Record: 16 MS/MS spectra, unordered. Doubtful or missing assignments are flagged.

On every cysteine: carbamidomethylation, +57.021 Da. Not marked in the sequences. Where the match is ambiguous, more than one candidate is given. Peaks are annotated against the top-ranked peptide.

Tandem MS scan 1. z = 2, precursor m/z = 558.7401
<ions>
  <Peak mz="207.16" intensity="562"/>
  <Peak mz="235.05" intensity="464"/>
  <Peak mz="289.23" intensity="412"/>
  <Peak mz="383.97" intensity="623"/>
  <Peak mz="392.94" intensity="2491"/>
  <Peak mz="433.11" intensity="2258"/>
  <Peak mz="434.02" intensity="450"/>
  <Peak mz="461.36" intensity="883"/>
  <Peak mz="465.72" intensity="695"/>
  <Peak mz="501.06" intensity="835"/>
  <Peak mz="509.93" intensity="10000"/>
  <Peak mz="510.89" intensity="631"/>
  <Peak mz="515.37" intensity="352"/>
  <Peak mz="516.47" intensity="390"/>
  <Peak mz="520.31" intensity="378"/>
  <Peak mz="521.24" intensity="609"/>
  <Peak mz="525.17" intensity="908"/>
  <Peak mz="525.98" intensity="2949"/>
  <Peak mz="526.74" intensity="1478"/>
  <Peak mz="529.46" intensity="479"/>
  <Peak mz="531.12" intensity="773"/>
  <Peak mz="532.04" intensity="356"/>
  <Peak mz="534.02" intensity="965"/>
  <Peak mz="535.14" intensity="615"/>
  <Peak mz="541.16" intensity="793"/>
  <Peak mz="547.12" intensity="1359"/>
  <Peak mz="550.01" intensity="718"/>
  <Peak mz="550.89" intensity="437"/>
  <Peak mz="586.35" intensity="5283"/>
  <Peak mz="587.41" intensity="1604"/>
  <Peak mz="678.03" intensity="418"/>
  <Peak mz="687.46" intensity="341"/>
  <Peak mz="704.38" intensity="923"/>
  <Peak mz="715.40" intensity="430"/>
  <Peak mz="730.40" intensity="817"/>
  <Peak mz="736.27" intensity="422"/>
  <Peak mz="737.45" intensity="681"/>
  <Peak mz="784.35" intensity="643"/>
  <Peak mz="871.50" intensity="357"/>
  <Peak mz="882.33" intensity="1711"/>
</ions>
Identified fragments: none made
Shortlist: not identified
Neutral mass: 1115.466 Da

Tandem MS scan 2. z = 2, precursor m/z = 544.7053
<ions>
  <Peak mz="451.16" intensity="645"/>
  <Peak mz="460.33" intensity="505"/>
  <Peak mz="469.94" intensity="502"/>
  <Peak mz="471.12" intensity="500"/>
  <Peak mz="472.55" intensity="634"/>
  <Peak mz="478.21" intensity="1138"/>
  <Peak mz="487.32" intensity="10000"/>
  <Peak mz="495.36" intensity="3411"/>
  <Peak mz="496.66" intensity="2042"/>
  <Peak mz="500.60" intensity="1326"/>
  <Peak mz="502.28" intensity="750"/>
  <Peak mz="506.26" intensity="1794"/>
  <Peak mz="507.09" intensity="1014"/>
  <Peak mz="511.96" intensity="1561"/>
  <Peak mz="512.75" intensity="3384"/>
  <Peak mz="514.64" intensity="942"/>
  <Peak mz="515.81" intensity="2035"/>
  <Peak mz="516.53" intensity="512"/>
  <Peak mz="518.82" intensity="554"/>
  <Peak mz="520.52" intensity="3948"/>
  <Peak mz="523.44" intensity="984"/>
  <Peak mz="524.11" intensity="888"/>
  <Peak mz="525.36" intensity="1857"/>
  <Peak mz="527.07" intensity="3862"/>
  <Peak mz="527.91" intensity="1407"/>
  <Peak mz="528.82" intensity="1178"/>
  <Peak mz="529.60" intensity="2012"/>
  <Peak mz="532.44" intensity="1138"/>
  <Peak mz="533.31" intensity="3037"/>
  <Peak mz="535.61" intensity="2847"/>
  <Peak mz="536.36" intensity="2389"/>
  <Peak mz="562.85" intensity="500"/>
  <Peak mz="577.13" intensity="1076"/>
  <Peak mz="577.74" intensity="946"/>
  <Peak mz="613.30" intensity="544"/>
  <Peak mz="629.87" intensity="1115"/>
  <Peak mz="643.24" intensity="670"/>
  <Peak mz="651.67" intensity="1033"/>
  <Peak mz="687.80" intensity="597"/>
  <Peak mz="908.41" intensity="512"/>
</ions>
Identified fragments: none made
Shortlist: not identified
Neutral mass: 1087.396 Da

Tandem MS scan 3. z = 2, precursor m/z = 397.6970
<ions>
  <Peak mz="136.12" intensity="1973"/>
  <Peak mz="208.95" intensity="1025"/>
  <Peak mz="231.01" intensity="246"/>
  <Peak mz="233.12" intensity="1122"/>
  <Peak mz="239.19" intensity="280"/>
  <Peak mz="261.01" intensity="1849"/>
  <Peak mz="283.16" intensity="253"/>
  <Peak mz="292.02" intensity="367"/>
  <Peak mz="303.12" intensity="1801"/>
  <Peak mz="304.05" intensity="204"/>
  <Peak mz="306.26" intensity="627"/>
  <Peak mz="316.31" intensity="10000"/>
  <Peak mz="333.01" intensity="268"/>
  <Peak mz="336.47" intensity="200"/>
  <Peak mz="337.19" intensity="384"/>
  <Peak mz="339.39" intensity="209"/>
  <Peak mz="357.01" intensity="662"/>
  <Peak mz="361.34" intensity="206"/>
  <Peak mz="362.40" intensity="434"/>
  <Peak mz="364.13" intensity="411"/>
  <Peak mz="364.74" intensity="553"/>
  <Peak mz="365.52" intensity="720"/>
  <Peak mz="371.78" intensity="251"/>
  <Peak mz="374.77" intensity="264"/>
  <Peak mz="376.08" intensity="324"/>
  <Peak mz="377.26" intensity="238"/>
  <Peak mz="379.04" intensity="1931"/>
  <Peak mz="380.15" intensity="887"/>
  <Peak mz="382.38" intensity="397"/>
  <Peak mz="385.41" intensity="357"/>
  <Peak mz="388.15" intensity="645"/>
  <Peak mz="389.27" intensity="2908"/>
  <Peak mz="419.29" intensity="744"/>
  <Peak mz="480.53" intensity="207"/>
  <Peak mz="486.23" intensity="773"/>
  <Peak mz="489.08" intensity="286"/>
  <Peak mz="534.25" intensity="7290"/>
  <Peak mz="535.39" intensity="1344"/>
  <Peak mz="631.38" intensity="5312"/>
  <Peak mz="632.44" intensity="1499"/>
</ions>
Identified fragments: none made
Shortlist: no reliable match
Neutral mass: 793.379 Da

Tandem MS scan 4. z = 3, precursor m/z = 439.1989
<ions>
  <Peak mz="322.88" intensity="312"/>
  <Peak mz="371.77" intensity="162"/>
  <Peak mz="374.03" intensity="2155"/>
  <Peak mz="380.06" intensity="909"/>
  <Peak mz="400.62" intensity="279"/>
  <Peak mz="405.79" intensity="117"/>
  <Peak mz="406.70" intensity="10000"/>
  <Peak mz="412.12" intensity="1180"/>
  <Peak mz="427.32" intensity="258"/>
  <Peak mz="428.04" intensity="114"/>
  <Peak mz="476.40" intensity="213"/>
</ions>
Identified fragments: none made
Shortlist: unidentified
Neutral mass: 1314.575 Da

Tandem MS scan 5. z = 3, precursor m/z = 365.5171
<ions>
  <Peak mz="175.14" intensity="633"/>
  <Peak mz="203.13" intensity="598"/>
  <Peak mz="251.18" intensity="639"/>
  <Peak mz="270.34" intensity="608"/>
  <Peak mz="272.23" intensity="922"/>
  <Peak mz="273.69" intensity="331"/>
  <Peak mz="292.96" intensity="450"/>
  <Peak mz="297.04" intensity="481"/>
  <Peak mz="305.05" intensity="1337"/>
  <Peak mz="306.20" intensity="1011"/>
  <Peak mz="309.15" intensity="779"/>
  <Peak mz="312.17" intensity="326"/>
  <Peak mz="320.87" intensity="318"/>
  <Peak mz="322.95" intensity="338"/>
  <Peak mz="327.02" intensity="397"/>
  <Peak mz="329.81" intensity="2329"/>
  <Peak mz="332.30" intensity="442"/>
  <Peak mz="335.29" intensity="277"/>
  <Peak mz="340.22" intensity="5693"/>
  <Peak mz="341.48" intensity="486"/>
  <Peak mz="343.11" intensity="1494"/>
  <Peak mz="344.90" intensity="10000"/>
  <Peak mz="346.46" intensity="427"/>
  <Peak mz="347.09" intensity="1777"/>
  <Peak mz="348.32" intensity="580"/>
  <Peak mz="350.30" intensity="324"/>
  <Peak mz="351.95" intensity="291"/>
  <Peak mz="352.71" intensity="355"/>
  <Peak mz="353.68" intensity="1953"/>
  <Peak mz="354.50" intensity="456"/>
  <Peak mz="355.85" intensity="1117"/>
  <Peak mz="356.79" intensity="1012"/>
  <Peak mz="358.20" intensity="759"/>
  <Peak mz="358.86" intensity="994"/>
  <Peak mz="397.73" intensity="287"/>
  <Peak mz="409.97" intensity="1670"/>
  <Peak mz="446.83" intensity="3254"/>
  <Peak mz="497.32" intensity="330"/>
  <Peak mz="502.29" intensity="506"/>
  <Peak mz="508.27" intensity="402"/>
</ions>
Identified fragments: none made
Shortlist: unidentified
Neutral mass: 1093.529 Da

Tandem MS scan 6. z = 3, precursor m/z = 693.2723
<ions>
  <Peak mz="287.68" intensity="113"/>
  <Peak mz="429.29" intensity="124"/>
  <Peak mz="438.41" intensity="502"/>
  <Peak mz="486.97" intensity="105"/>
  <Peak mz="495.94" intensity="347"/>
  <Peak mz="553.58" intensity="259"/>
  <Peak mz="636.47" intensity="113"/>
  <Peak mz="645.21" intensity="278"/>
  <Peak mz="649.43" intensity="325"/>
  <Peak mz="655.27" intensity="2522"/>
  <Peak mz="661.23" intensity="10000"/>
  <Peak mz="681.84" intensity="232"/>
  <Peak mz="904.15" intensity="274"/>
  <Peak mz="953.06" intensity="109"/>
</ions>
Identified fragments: none made
Shortlist: unassigned
Neutral mass: 2076.795 Da

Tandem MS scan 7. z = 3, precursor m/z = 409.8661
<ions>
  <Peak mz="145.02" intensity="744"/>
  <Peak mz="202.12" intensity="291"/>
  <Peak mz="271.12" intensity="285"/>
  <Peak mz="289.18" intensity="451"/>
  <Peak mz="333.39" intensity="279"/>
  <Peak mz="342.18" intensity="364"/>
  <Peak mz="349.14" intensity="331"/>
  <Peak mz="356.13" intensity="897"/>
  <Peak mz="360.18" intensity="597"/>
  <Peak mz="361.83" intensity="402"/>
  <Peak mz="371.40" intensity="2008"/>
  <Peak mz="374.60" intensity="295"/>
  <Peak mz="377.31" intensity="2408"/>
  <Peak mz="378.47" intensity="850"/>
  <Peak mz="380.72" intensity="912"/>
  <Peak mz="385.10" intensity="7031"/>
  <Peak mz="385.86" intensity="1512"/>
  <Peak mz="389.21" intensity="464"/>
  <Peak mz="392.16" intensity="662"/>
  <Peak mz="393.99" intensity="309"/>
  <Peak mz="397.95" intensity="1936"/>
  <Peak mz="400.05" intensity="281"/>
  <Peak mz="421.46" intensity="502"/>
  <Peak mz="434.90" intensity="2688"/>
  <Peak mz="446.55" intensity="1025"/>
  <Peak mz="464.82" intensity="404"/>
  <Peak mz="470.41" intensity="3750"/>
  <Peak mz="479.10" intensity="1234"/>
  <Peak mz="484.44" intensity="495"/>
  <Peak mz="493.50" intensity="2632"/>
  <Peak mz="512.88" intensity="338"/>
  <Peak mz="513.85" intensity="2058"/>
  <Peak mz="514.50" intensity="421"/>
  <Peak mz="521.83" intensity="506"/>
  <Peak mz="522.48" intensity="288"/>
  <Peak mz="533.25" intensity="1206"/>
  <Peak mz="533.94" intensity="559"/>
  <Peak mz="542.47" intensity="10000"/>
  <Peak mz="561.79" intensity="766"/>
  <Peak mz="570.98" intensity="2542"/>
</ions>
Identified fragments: 145.02 -> b2; 202.12 -> b3; 271.12 -> b4-H2O; 289.18 -> b4; 360.18 -> b5; 377.31 -> p-H3PO4^3; 421.46 -> y8-H3PO4^2; 434.90 -> y7^2 or b10-H2O^2; 464.82 -> y9-H3PO4^2; 470.41 -> y8^2; 493.50 -> y10-H3PO4^2; 513.85 -> y9^2; 521.83 -> y11-H3PO4^2; 533.25 -> y10-H2O^2; 542.47 -> y10^2 or y4; 570.98 -> y11^2
Shortlist:
* SGGSALRGSLS[+79.9663]R, uncertain, 60%
* SGGSALRGS[+79.9663]LSR, uncertain, 40%
Neutral mass: 1226.576 Da

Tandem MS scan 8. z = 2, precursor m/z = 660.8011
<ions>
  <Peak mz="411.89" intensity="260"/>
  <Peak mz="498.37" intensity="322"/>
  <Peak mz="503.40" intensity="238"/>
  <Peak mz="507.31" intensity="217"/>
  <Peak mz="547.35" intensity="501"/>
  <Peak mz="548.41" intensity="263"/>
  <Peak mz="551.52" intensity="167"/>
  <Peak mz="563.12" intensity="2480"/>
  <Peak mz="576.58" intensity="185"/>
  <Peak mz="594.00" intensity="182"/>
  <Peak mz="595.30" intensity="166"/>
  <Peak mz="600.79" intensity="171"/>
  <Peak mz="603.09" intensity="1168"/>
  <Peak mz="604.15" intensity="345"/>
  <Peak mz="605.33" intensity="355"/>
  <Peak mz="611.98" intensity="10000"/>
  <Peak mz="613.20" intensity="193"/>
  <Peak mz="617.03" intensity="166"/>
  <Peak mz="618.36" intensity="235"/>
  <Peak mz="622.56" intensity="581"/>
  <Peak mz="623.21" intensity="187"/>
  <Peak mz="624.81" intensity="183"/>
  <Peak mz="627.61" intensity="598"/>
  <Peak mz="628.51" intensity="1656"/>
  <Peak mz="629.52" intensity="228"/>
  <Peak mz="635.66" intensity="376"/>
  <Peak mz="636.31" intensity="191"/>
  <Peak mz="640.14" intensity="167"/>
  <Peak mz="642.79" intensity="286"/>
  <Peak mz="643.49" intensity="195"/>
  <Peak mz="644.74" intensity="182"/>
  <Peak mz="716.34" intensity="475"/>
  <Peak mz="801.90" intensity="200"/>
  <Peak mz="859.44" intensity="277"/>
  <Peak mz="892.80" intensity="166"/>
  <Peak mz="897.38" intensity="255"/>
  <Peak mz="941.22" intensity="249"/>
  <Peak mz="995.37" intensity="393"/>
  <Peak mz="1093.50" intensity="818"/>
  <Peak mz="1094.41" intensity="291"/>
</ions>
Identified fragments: 498.37 -> y9-H3PO4^2; 507.31 -> b5-H3PO4; 547.35 -> y9^2; 605.33 -> b5; 611.98 -> p-H3PO4^2; 618.36 -> y6-H3PO4; 716.34 -> y6; 995.37 -> y9-H3PO4; 1093.50 -> y9
Shortlist:
* KVPS[+79.9663]LSSLSS[+79.9663]R, uncertain, 40%
* KVPS[+79.9663]LSSLS[+79.9663]SR, outside chance, 35%
* KVPS[+79.9663]LSS[+79.9663]LSSR, outside chance, 20%
Neutral mass: 1319.588 Da

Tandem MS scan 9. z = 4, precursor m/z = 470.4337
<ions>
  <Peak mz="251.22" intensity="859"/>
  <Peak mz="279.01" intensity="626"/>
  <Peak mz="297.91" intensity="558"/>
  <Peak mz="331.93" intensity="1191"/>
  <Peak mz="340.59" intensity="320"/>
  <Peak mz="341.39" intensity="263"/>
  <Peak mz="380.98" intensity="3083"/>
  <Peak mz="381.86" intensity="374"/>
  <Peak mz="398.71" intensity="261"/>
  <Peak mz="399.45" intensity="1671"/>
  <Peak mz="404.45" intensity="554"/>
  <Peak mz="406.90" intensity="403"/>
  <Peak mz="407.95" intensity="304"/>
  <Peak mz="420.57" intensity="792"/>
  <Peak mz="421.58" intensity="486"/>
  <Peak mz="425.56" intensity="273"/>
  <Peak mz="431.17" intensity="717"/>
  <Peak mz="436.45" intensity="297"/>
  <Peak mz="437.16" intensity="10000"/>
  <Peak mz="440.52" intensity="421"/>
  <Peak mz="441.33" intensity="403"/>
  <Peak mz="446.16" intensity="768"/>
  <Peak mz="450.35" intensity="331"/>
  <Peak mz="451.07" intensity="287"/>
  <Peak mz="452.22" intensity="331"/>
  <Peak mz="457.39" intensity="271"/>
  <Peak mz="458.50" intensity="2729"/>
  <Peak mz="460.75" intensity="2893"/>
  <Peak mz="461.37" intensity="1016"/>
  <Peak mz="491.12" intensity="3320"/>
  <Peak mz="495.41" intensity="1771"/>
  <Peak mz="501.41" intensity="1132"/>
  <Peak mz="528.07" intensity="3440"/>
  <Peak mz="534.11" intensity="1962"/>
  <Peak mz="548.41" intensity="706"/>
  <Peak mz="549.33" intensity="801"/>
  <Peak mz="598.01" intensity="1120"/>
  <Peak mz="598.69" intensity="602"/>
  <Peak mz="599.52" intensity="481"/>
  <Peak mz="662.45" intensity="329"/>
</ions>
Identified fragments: none made
Shortlist: not identified
Neutral mass: 1877.706 Da

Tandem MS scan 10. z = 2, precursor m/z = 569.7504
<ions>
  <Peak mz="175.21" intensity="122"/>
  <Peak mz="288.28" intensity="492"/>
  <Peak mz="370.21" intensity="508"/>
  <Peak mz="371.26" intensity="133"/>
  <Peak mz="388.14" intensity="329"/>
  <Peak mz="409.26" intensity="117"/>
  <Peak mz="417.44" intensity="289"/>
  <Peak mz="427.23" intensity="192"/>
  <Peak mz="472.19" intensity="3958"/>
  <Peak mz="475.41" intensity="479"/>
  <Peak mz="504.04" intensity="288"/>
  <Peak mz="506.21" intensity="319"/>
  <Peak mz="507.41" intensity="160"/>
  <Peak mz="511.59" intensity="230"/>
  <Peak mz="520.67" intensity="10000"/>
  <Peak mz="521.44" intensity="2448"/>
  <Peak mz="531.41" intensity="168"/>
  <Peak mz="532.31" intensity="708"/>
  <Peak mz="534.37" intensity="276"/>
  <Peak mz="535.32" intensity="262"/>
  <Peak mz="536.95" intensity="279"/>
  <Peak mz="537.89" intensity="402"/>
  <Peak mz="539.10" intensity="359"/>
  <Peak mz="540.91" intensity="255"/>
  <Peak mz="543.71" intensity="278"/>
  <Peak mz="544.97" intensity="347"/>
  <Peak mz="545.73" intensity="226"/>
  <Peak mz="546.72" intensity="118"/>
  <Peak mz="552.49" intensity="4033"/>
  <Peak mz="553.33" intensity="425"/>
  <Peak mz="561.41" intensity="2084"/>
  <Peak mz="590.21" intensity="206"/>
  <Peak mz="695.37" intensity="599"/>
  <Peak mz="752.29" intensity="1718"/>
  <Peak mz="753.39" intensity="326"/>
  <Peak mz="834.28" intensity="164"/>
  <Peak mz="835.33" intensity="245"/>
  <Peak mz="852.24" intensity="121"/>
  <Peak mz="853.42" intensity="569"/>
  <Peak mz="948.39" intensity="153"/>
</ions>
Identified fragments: 288.28 -> y2; 409.26 -> b4; 520.67 -> p-H3PO4^2
Shortlist:
* SSFSQS[+79.9663]FLR, outside chance, 25%
Neutral mass: 1137.486 Da

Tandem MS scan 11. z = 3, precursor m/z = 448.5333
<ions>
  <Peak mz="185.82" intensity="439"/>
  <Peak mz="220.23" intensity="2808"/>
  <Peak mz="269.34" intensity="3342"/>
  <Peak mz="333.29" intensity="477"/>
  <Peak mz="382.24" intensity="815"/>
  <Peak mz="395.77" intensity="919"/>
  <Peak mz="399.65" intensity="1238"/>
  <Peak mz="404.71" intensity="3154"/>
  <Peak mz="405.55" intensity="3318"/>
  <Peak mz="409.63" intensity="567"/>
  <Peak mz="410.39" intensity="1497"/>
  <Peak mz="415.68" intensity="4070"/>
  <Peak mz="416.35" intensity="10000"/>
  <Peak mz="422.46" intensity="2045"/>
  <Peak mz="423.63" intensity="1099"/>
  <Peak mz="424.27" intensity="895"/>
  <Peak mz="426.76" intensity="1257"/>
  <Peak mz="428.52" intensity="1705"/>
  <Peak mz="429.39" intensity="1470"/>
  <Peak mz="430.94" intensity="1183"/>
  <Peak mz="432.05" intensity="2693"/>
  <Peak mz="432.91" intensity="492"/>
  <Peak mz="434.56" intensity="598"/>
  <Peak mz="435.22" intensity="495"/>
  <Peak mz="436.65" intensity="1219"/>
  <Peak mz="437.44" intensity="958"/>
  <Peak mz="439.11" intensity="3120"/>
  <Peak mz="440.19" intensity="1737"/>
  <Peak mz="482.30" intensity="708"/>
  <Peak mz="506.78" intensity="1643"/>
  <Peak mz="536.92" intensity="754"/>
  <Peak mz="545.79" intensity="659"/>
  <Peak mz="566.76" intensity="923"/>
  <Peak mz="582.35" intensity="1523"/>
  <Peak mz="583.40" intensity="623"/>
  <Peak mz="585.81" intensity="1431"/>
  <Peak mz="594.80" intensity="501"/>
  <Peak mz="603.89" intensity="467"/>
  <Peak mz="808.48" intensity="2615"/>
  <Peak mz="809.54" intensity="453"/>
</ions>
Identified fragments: none made
Shortlist: none found
Neutral mass: 1342.578 Da

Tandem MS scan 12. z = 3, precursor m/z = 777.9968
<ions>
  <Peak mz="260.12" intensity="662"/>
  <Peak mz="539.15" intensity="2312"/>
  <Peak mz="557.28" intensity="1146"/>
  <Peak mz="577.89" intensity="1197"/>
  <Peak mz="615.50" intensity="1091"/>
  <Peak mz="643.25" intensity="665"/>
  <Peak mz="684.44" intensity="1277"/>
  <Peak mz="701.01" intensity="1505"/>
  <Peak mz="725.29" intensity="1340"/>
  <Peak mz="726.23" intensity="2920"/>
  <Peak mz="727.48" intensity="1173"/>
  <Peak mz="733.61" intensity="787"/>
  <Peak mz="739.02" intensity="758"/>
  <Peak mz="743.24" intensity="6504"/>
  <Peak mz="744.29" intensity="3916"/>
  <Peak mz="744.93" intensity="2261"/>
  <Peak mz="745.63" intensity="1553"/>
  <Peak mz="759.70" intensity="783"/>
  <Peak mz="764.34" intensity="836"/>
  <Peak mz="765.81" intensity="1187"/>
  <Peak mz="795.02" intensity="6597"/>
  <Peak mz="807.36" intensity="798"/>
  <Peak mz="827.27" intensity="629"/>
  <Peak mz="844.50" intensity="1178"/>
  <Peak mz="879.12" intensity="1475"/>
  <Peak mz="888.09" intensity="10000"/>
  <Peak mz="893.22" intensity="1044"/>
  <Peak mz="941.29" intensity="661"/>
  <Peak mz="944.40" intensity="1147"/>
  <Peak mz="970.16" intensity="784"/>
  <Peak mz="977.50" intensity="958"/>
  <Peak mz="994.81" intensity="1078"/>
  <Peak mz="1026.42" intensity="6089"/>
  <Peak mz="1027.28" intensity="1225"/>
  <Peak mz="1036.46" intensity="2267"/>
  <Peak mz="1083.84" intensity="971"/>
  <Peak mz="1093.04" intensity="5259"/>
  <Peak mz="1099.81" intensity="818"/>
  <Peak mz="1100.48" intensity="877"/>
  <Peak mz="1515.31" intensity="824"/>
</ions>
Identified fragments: none made
Shortlist: no confident match
Neutral mass: 2330.969 Da

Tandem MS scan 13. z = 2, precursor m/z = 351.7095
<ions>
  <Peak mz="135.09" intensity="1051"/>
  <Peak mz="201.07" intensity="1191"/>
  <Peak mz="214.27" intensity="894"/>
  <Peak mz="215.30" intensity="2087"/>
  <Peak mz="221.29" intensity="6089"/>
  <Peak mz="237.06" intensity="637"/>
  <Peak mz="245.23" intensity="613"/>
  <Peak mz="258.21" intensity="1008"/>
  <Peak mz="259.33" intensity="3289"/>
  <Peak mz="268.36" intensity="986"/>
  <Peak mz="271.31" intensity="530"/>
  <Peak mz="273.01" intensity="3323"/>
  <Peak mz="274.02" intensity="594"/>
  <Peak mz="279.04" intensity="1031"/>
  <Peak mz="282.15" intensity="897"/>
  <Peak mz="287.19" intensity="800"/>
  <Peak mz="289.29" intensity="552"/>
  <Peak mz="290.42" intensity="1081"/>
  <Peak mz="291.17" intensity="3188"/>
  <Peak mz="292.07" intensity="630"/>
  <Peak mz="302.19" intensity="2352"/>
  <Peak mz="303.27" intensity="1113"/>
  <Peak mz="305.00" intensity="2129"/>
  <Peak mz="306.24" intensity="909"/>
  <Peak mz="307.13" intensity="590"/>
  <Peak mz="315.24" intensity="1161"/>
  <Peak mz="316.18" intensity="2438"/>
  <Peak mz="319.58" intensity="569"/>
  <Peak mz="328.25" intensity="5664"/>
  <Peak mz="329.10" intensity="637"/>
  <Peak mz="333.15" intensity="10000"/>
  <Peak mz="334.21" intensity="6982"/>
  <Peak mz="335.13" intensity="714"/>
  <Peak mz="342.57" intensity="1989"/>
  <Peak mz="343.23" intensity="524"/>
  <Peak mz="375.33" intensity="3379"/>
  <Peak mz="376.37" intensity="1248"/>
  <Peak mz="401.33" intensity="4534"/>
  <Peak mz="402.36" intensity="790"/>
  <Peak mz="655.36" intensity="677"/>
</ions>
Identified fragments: none made
Shortlist: unassigned
Neutral mass: 701.404 Da

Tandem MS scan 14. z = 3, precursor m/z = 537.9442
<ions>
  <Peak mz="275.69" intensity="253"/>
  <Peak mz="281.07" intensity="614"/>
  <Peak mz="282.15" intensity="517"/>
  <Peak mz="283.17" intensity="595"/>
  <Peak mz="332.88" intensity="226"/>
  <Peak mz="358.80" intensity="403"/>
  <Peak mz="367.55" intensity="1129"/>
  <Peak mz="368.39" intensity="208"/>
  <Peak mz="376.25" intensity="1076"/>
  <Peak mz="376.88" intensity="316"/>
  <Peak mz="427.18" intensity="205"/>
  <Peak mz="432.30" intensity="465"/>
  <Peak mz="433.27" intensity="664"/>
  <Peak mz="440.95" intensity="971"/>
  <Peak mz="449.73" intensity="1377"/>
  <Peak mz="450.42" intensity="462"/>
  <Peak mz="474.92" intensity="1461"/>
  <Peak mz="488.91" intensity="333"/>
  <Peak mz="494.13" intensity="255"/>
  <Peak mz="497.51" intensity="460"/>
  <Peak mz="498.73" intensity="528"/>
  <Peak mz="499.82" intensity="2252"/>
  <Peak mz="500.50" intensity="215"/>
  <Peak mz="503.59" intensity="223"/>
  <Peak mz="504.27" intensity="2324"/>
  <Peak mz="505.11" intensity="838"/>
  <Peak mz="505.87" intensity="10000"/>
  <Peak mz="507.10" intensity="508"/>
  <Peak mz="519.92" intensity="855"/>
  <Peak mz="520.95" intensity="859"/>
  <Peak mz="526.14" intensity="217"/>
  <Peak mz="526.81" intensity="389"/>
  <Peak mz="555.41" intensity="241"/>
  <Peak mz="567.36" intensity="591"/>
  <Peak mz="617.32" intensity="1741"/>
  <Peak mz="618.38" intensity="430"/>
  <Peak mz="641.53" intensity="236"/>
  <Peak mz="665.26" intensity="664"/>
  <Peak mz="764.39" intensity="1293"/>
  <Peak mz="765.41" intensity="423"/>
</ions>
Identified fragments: 367.55 -> b6^2; 498.73 -> b8^2; 555.41 -> b9^2; 617.32 -> y9^2 or b5-H2O
Shortlist:
* SYQKKVFDLLY[+79.9663]K, uncertain, 55%
* S[+79.9663]YQKKVFDLLYK, outside chance, 5%
Neutral mass: 1610.811 Da

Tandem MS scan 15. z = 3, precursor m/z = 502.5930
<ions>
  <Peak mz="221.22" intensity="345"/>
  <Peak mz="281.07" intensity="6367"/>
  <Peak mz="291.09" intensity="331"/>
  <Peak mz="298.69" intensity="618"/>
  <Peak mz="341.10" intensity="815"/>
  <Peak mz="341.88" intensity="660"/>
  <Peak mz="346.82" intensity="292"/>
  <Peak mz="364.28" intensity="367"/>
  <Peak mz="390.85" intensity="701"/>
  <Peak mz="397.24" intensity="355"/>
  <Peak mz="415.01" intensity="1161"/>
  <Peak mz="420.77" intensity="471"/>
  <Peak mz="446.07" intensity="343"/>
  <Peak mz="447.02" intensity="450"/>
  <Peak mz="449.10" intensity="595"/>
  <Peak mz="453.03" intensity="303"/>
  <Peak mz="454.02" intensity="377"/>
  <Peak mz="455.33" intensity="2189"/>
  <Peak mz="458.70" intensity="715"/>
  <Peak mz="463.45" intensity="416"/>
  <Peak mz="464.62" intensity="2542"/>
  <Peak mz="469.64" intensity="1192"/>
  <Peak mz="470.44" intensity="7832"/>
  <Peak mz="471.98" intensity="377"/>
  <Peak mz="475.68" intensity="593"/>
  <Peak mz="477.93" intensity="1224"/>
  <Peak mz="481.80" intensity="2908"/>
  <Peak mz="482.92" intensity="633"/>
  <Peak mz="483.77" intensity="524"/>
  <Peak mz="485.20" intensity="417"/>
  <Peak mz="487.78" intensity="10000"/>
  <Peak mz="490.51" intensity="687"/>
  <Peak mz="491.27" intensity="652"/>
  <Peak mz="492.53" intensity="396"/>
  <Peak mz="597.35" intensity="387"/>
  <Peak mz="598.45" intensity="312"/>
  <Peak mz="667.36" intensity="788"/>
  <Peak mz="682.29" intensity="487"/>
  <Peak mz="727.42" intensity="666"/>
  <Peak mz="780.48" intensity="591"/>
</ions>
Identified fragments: none made
Shortlist: none found
Neutral mass: 1504.757 Da

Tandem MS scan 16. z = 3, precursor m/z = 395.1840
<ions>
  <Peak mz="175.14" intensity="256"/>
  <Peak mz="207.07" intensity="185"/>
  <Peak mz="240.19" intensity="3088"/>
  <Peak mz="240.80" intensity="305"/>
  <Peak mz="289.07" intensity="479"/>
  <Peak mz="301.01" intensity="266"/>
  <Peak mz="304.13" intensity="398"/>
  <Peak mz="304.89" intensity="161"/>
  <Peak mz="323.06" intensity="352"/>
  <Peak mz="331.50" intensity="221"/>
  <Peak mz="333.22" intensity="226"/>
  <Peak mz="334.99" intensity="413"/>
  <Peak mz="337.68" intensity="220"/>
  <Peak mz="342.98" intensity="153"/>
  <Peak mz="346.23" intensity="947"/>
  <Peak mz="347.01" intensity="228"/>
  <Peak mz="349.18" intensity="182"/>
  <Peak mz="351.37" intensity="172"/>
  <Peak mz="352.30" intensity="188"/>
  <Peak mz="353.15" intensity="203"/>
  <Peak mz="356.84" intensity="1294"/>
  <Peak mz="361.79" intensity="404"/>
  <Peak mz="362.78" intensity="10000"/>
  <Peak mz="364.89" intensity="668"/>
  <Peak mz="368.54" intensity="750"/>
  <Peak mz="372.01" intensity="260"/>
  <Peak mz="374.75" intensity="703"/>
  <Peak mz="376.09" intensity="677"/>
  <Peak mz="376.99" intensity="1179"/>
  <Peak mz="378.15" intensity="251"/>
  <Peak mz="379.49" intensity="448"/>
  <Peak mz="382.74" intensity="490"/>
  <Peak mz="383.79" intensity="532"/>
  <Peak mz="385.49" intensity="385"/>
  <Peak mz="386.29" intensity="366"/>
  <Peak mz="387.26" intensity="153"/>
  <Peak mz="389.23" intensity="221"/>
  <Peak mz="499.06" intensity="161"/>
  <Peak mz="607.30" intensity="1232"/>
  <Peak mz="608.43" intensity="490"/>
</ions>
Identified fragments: none made
Shortlist: unknown
Neutral mass: 1182.530 Da

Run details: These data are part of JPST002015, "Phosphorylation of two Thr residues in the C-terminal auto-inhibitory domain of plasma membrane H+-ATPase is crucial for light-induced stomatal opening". The biological source of the sample is Arabidopsis thaliana. Digestion of the proteins employed trypsin. The measurements were made on LTQ Orbitrap. Expect fragment mass errors of up to 0.5 m/z.